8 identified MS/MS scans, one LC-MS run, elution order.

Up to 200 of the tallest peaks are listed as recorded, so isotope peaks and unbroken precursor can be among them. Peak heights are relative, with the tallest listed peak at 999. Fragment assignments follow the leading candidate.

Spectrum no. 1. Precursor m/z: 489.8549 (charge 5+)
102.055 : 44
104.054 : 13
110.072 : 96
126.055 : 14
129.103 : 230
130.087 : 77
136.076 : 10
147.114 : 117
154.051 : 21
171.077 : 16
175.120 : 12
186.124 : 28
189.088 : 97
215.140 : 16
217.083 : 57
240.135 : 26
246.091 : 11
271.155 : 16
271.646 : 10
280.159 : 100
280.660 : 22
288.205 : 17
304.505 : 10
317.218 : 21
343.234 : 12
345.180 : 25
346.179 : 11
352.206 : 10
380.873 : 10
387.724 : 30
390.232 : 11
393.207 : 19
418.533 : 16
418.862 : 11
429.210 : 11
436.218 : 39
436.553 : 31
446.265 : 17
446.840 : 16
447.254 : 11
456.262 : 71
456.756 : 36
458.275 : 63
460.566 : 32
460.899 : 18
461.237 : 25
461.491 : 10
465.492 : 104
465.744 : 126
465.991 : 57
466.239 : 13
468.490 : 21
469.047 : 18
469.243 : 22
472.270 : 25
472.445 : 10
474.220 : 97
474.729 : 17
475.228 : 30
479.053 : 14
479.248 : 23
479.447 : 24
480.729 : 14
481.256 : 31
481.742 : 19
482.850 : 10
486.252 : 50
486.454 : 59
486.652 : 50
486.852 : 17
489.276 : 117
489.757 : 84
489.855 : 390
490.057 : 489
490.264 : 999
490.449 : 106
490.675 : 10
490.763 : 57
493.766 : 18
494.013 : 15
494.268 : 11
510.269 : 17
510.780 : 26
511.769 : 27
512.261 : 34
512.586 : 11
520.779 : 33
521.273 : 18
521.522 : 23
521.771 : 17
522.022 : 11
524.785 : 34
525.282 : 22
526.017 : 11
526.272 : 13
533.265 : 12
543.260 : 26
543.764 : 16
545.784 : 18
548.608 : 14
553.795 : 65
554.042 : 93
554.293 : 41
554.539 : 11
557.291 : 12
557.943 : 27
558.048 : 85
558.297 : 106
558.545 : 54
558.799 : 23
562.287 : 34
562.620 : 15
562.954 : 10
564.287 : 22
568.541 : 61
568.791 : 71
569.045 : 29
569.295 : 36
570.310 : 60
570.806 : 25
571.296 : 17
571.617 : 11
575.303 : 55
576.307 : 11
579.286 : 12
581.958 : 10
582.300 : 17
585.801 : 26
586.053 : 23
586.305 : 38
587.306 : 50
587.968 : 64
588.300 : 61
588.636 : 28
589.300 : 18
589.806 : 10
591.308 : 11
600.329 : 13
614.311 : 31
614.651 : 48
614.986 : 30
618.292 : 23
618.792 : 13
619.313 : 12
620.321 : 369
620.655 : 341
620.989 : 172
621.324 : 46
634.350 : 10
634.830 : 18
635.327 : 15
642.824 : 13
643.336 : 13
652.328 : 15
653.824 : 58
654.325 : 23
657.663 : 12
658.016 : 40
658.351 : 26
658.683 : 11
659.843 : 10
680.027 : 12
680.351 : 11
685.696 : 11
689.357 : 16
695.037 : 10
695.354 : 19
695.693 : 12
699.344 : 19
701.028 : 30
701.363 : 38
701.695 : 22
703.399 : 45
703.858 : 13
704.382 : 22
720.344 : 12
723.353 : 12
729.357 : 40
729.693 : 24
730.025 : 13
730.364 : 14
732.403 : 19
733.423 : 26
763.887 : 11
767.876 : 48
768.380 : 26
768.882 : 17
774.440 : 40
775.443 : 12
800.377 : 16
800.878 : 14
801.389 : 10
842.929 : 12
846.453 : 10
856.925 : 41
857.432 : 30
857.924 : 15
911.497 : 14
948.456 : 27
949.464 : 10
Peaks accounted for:
147.114 → y1
317.218 → y3
446.265 → y4
575.303 → y5
703.399 → y6
352.206 → y6(2+)
774.440 → y7
387.724 → y7(2+)
520.779 → y9(2+)
570.310 → y10(2+)
634.830 → y11(2+)
699.344 → y12(2+)
564.287 → y14(3+)
587.968 → y15(3+)
620.321 → y16(3+)
658.016 → y17(3+)
701.028 → y18(3+)
217.083 → b2
345.180 → b3
474.220 → b4
587.306 → b5
911.497 → b8
456.262 → b8(2+)
304.505 → b8(3+)
524.785 → b9(2+)
393.207 → b10(3+)
653.824 → b11(2+)
436.218 → b11(3+)
469.243 → b12(3+)
767.876 → b13(2+)
512.261 → b13(3+)
557.943 → b14(3+)
729.357 → b19(3+)
129.103 → y1-H2O
130.087 → y1-NH3
557.291 → y5-H2O
511.769 → y9-H2O(2+)
447.254 → b8-H2O(2+)
189.088 → a2
486.252 → precursor-H2O(5+)
486.454 → precursor-NH3(5+)
489.855 → precursor(5+)
466.239 → int EHAK
720.344 → int PARHEE
102.055 → imm. E
110.072 → imm. H
436.553 → b11(3+)+i
475.228 → b4+i
486.652 → precursor-NH3(5+)+i
486.852 → precursor-NH3(5+)+2i
490.057 → precursor(5+)+i
525.282 → b9(2+)+i
576.307 → y5+i
588.300 → y15(3+)+i
588.636 → y15(3+)+2i
620.655 → y16(3+)+i
620.989 → y16(3+)+2i
621.324 → y16(3+)+3i
635.327 → y11(2+)+i
654.325 → b11(2+)+i
658.351 → y17(3+)+i
658.683 → y17(3+)+2i
701.363 → y18(3+)+i
701.695 → y18(3+)+2i
729.693 → b19(3+)+i
730.025 → b19(3+)+2i
730.364 → b19(3+)+3i
768.380 → b13(2+)+i
768.882 → b13(2+)+2i
775.443 → y7+i
Assignment: SEKELPARHEEVEHAKEEGIK (prob. 99%)

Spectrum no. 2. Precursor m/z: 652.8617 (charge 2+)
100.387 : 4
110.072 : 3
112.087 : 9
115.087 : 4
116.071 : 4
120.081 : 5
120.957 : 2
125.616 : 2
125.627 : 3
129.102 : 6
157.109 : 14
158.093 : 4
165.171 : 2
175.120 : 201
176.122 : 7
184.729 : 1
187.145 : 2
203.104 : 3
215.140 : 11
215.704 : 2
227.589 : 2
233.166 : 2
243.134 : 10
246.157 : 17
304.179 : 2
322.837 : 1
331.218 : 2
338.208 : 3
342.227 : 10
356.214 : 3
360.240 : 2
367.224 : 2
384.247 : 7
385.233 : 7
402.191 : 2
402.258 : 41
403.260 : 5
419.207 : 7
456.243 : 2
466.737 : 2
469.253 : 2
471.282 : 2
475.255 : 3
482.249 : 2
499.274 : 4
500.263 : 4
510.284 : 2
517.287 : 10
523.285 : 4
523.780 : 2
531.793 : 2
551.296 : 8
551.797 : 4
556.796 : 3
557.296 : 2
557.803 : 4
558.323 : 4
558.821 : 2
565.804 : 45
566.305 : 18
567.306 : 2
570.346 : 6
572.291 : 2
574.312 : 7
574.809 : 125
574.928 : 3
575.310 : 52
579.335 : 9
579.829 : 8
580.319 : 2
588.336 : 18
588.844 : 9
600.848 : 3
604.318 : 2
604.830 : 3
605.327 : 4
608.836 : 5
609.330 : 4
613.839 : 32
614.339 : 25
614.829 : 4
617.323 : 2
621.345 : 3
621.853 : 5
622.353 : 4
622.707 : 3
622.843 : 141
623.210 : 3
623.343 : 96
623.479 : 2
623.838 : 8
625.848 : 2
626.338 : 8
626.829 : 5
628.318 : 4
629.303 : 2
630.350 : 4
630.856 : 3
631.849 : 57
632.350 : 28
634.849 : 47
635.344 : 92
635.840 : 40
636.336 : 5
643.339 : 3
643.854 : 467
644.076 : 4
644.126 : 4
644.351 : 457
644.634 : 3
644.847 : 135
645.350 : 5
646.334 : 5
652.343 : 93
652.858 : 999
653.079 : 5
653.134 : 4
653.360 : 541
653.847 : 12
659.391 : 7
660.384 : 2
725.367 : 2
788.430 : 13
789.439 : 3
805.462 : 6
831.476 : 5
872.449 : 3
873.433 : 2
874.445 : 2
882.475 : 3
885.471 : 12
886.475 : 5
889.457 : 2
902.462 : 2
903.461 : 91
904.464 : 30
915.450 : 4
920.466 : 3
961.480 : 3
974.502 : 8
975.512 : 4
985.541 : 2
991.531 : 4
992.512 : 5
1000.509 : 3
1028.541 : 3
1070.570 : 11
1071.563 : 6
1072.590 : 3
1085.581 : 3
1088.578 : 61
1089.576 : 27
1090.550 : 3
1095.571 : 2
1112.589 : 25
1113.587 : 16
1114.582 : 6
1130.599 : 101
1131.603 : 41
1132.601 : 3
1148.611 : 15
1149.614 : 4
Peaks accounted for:
175.120 → y1
331.218 → y2
402.258 → y3
517.287 → y4
646.334 → y5
475.255 → y7(2+)
531.793 → y8(2+)
588.336 → y9(2+)
243.134 → b2
659.391 → b5
788.430 → b6
903.461 → b7
974.502 → b8
1130.599 → b9
565.804 → b9(2+)
157.109 → y1-H2O
158.093 → y1-NH3
384.247 → y3-H2O
385.233 → y3-NH3
499.274 → y4-H2O
500.263 → y4-NH3
628.318 → y5-H2O
629.303 → y5-NH3
466.737 → y7-NH3(2+)
523.285 → y8-NH3(2+)
579.335 → y9-H2O(2+)
579.829 → y9-NH3(2+)
338.208 → b3-H2O
1112.589 → b9-H2O
556.796 → b9-H2O(2+)
215.140 → a2
643.854 → precursor-H2O(2+)
652.858 → precursor(2+)
304.179 → int FR
112.087 → imm. R-NH3
120.081 → imm. F
176.122 → y1+i
403.260 → y3+i
557.296 → b9-H2O(2+)+i
566.305 → b9(2+)+i
644.351 → precursor-H2O(2+)+i
644.847 → precursor-H2O(2+)+2i
645.350 → precursor-H2O(2+)+3i
653.360 → precursor(2+)+i
789.439 → b6+i
904.464 → b7+i
975.512 → b8+i
1113.587 → b9-H2O+i
1114.582 → b9-H2O+2i
1131.603 → b9+i
1132.601 → b9+2i
Assignment: EIIFREDARR (prob. 99%)

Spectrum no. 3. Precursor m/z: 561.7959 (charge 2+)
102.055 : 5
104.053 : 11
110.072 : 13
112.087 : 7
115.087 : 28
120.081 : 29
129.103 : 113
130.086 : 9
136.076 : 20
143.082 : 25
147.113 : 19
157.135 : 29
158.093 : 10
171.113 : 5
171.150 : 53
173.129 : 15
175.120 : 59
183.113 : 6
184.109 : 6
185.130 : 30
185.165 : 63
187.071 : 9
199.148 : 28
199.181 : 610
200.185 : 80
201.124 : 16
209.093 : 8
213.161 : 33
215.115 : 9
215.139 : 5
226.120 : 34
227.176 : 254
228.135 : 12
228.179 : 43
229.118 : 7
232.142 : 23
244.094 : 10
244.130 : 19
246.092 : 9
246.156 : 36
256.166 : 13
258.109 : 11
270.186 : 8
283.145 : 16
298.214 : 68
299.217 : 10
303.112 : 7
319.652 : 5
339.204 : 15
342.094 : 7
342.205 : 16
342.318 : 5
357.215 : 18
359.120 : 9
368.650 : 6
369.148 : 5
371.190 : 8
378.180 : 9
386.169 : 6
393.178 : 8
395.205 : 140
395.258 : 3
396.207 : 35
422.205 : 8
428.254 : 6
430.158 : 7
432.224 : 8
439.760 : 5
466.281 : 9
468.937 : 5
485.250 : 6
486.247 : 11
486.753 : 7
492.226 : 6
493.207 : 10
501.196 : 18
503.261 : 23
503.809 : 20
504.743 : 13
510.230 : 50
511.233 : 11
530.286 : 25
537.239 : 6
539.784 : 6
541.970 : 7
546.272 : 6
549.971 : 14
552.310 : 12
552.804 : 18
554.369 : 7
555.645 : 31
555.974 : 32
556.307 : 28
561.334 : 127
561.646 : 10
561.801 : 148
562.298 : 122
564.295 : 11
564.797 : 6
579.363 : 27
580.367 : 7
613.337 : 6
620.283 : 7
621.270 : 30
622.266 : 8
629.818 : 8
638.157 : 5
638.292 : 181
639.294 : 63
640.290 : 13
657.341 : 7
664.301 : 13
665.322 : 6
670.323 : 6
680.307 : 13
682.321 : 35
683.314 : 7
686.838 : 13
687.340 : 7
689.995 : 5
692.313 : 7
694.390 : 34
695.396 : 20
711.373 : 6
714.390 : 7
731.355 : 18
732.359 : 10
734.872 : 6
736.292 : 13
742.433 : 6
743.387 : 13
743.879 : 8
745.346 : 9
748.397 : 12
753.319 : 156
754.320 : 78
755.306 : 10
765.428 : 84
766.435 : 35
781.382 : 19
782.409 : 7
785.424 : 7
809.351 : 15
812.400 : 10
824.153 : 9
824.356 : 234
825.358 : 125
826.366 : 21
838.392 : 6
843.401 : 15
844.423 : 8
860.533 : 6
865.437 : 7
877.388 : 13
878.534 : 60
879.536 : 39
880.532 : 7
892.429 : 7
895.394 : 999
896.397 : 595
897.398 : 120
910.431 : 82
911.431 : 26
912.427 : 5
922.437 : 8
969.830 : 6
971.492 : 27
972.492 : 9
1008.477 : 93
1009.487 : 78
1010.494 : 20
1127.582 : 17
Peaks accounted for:
175.120 → y1
246.156 → y2
682.321 → y6
781.382 → y7
910.431 → y8
213.161 → b2
342.205 → b3
158.093 → y1-NH3
664.301 → y6-H2O
892.429 → y8-H2O
185.165 → a2
102.055 → imm. E
112.087 → imm. R-NH3
136.076 → imm. Y
911.431 → y8+i
912.427 → y8+2i
Assignment: IVEVYASDAR (prob. 90%)

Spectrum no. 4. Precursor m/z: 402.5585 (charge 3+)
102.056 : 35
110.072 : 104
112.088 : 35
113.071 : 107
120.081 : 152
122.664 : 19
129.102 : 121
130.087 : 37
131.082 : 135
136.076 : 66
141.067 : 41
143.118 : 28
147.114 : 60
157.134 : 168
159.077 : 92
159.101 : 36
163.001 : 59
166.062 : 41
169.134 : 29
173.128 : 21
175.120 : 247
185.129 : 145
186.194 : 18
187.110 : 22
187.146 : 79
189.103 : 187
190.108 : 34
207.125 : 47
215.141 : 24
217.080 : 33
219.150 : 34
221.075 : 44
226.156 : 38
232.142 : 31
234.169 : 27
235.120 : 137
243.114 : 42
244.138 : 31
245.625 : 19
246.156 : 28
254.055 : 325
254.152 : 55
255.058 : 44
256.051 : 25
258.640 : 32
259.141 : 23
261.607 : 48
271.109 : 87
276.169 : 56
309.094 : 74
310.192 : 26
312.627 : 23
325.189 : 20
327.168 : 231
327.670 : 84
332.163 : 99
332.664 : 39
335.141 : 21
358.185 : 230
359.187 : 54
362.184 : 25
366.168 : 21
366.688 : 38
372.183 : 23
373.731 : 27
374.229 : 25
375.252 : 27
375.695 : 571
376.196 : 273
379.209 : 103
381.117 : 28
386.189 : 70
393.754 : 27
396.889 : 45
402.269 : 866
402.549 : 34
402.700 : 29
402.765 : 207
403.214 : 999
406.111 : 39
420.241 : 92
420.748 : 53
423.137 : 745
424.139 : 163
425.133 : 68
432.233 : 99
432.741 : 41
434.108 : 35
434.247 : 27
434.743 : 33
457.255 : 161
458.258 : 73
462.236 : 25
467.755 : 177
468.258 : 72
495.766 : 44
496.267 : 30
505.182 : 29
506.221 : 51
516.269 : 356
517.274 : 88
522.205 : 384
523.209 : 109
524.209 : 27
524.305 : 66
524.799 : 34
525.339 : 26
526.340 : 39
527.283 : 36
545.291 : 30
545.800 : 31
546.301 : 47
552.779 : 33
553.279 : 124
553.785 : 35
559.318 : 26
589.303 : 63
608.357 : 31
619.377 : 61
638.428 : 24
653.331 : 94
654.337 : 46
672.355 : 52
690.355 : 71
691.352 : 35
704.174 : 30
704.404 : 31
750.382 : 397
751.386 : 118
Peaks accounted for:
175.120 → y1
232.142 → y2
379.209 → y3
516.269 → y4
258.640 → y4(2+)
653.331 → y5
327.168 → y5(2+)
750.382 → y6
375.695 → y6(2+)
432.233 → y7(2+)
467.755 → y8(2+)
524.305 → y9(2+)
159.077 → b2
362.184 → y3-NH3
141.067 → b2-H2O
254.152 → b3-H2O
325.189 → b4-H2O
131.082 → a2
110.072 → imm. H
112.088 → imm. R-NH3
120.081 → imm. F
327.670 → y5(2+)+i
376.196 → y6(2+)+i
468.258 → y8(2+)+i
517.274 → y4+i
654.337 → y5+i
751.386 → y6+i
Assignment: GTIALPHHFGR (prob. 99%)

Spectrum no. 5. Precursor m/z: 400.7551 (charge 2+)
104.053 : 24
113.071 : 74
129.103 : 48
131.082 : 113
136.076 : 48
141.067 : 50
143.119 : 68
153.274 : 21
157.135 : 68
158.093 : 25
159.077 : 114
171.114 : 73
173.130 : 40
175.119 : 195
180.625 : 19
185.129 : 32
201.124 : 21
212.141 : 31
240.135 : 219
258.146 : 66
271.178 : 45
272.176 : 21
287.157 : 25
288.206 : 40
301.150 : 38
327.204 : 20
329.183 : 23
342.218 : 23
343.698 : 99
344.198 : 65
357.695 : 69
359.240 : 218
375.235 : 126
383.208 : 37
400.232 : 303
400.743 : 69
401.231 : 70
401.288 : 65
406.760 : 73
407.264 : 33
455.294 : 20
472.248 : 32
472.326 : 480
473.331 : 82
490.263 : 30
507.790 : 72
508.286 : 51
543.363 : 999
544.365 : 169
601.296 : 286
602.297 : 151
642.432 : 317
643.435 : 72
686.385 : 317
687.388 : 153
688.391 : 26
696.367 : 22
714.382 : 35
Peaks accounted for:
175.119 → y1
288.206 → y2
359.240 → y3
472.326 → y4
543.363 → y5
642.432 → y6
159.077 → b2
258.146 → b3
329.183 → b4
158.093 → y1-NH3
271.178 → y2-NH3
342.218 → y3-NH3
455.294 → y4-NH3
141.067 → b2-H2O
240.135 → b3-H2O
131.082 → a2
143.119 → int VA-CO
157.135 → int AL-CO
171.114 → int VA
173.130 → int TV-CO
185.129 → int AL
201.124 → int TV
473.331 → y4+i
544.365 → y5+i
643.435 → y6+i
Assignment: GTVALAIR (prob. 99%)

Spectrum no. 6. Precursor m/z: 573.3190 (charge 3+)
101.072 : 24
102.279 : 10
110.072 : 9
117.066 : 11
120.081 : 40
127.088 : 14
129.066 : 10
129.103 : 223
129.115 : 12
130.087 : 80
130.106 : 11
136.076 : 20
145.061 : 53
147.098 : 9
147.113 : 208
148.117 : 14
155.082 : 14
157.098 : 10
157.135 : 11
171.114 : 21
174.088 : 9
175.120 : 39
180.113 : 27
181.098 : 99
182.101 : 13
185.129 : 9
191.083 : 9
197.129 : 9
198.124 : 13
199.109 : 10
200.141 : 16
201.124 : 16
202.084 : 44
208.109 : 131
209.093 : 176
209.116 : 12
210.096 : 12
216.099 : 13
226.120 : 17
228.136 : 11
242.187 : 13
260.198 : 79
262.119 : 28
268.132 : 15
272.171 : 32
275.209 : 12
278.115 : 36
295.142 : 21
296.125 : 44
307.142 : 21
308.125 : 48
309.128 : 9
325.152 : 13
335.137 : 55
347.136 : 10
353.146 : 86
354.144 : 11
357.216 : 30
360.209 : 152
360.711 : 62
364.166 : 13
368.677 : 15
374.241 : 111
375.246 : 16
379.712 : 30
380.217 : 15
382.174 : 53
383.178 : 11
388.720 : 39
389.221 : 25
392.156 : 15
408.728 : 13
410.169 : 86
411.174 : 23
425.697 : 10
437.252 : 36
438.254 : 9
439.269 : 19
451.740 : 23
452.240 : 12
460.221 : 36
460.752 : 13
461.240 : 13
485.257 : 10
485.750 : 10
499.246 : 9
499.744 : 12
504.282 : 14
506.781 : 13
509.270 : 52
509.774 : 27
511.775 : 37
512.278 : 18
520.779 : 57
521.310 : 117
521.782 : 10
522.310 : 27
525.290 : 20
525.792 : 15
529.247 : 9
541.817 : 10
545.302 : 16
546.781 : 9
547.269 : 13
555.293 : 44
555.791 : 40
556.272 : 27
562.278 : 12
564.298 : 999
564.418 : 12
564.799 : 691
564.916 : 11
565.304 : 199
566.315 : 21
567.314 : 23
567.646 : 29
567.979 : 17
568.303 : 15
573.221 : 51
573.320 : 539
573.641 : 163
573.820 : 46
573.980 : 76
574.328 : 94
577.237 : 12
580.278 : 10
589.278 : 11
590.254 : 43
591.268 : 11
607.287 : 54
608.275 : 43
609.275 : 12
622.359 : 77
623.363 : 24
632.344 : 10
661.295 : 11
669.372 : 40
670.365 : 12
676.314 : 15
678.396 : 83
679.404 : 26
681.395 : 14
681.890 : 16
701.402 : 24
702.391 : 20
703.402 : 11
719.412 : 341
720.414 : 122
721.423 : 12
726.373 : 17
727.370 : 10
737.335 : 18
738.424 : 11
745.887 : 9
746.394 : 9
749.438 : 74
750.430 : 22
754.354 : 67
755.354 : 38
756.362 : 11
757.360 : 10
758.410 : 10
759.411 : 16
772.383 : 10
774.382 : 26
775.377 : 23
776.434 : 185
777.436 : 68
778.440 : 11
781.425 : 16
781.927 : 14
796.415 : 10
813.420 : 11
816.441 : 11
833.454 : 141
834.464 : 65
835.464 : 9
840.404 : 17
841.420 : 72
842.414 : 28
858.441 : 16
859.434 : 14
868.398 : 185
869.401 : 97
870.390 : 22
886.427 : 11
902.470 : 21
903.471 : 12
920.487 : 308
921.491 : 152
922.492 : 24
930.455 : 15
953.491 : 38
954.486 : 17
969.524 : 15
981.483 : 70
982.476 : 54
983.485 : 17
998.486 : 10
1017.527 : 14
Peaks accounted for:
175.120 → y1
437.252 → y3
678.396 → y5
749.438 → y6
439.269 → y7(2+)
525.290 → y9(2+)
781.425 → y13(2+)
157.098 → b2
669.372 → b6
841.420 → b8
969.524 → b9
485.257 → b9(2+)
520.779 → b10(2+)
268.132 → b3-NH3
511.775 → b10-H2O(2+)
632.344 → b12-H2O(2+)
129.103 → a2
813.420 → a8
567.314 → precursor-H2O(3+)
567.646 → precursor-NH3(3+)
573.320 → precursor(3+)
101.072 → imm. Q
129.115 → imm. R
136.076 → imm. Y
130.106 → a2+i
438.254 → y3+i
512.278 → b10-H2O(2+)+i
525.792 → y9(2+)+i
567.979 → precursor-NH3(3+)+i
679.404 → y5+i
781.927 → y13(2+)+i
Assignment: GVQRLDGDKALQYVR (prob. 90%)
Probably co-isolated: QPSGGPTFNIK, 2+, precursor 573.30. Ions: y1 147.113, b2 226.120, y2 260.198, y3 374.241, y4 521.310, y5 622.359, y6 719.412, y7 776.434, y8 833.454, y9 920.487

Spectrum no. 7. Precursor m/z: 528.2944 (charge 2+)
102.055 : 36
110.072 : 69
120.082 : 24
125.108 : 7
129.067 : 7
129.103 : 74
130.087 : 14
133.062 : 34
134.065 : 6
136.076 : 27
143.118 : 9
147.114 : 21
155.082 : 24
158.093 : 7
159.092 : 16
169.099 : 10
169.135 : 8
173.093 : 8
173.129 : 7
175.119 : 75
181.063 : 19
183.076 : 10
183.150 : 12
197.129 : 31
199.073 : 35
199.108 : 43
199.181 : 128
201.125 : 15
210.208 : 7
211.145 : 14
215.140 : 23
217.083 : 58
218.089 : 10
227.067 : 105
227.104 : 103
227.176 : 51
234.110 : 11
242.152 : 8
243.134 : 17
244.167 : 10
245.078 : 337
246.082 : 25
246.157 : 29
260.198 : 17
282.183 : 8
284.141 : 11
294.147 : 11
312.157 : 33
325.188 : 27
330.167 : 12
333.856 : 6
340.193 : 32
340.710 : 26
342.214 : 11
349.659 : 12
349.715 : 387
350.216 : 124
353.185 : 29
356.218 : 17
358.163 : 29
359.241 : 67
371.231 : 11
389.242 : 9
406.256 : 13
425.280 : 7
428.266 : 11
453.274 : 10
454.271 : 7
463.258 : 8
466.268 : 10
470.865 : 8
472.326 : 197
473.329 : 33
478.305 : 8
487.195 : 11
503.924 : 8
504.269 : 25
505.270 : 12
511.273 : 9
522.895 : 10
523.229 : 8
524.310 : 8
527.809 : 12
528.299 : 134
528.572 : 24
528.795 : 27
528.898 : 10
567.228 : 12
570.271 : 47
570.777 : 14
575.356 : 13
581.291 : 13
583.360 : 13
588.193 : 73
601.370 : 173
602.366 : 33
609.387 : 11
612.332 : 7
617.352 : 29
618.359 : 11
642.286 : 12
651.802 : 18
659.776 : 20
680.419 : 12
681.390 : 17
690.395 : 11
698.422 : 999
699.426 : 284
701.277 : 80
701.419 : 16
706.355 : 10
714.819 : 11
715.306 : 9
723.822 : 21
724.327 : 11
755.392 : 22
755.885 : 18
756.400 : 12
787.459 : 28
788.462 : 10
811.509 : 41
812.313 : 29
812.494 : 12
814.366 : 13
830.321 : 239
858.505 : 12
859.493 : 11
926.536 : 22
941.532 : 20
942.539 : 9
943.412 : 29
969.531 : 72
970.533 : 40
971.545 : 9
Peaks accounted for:
175.119 → y1
246.157 → y2
359.241 → y3
472.326 → y4
601.370 → y5
698.422 → y6
349.715 → y6(2+)
811.509 → y7
406.256 → y7(2+)
926.536 → y8
245.078 → b2
358.163 → b3
158.093 → y1-NH3
342.214 → y3-NH3
583.360 → y5-H2O
680.419 → y6-H2O
681.390 → y6-NH3
340.710 → y6-H2O(2+)
227.067 → b2-H2O
102.055 → a1
217.083 → a2
330.167 → a3
183.150 → int IP-CO
199.108 → int PE-CO
199.181 → int IL-CO
211.145 → int IP
215.140 → int EI-CO
227.104 → int PE
227.176 → int IL
243.134 → int EI
356.218 → int EIL
453.274 → int IPEI
524.310 → int PEILA
218.089 → a2+i
246.082 → b2+i
350.216 → y6(2+)+i
473.329 → y4+i
699.426 → y6+i
Assignment: EDIPEILAR (prob. 99%)

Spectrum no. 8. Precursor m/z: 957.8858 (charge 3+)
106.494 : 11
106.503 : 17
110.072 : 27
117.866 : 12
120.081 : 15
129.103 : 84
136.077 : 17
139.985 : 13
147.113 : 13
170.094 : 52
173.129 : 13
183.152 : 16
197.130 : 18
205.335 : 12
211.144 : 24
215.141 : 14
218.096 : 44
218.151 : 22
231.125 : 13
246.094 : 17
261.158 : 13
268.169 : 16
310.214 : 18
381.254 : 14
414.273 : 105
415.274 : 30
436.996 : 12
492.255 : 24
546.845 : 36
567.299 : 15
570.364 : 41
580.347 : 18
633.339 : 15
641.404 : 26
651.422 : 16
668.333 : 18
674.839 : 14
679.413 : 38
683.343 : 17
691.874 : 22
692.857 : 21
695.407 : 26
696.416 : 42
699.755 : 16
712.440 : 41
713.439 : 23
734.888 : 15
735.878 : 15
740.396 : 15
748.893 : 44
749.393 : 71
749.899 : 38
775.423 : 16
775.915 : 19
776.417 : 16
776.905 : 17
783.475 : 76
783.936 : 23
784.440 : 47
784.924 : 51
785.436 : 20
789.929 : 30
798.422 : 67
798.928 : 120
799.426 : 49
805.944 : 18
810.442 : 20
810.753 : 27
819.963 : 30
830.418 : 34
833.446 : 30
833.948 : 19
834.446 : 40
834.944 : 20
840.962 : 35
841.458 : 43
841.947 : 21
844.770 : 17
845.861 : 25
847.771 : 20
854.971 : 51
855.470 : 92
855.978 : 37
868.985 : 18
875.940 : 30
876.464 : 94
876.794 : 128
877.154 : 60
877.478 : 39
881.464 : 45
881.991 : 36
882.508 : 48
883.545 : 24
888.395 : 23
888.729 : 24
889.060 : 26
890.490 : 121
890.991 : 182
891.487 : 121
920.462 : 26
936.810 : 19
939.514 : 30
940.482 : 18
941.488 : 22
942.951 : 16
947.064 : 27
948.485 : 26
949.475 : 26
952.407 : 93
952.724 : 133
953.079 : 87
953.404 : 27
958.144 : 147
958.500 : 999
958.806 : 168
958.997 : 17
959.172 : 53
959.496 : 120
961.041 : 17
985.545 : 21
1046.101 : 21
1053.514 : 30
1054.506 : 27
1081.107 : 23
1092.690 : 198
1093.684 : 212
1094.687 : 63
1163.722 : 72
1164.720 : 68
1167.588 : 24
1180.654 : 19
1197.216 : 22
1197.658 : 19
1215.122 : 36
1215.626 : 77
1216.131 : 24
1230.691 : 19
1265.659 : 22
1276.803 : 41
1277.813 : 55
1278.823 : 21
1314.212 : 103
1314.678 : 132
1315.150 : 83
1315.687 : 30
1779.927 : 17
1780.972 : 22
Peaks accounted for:
147.113 → y1
218.151 → y2
414.273 → y4
570.364 → y6
641.404 → y7
712.440 → y8
783.475 → y9
1092.690 → y12
546.845 → y12(2+)
1163.722 → y13
1276.803 → y14
567.299 → b5
668.333 → b6
1053.514 → b11
748.893 → b15(2+)
798.422 → b16(2+)
854.971 → b17(2+)
890.490 → b18(2+)
129.103 → y1-H2O
695.407 → y8-NH3
920.462 → b10-H2O
683.343 → b14-H2O(2+)
268.169 → int PVA
310.214 → int PLV
381.254 → int VLAP
110.072 → imm. H
415.274 → y4+i
713.439 → y8+i
749.393 → b15(2+)+i
749.899 → b15(2+)+2i
798.928 → b16(2+)+i
799.426 → b16(2+)+2i
855.470 → b17(2+)+i
855.978 → b17(2+)+2i
890.991 → b18(2+)+i
891.487 → b18(2+)+2i
1164.720 → y13+i
1277.813 → y14+i
1278.823 → y14+2i
Assignment: VDKHSTGGVGDKTTLVLAPLVAAAGVPVAK (prob. 90%)

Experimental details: The sample analysed here came from Desulfofundulus sp. TPOSR. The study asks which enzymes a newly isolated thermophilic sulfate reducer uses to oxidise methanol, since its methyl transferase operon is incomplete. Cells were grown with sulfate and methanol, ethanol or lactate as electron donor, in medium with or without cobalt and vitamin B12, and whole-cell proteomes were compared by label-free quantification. Sample conditions: strain: TPOSR (DSM 110707); genome: GCF_011393055.1; material: cells; treatment: lactate (20 mM) as electron donor; time: mid-exponential phase. Protein cleavage by trypsin. Recorded with HCD fragmentation (instrument: Orbitrap Exploris 480).